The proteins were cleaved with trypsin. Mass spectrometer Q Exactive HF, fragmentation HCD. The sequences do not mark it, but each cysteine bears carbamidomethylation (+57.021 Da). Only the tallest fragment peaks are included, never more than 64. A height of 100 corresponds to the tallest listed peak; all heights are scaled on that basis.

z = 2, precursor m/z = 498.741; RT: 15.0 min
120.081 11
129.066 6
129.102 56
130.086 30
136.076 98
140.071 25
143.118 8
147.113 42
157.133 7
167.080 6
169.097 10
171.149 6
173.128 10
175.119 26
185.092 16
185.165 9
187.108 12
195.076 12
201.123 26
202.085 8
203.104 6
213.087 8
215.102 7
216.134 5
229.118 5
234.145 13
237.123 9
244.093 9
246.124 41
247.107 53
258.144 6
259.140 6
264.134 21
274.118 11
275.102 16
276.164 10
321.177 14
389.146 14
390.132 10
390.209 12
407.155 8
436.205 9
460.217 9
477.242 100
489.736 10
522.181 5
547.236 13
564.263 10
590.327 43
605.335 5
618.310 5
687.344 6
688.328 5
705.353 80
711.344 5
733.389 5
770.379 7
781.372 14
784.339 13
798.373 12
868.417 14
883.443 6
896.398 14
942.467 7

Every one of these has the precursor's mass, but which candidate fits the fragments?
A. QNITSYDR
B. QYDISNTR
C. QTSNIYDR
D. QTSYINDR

The answer is B, QYDISNTR.

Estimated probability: 99%
Fragment annotation:
136.076  imm. Y
173.128  int. IS-CO
175.119  y1
201.123  int. IS
229.118  int. DI
259.140  y2-NH3
264.134  a2
274.118  b2-H2O
275.102  b2-NH3
276.164  y2
389.146  b3-H2O
390.132  b3-NH3
390.209  y3
407.155  b3
460.217  y4-NH3
477.242  y4
489.736  prec-H2O^2
590.327  y5
687.344  y6-H2O
688.328  y6-NH3
705.353  y6
868.417  y7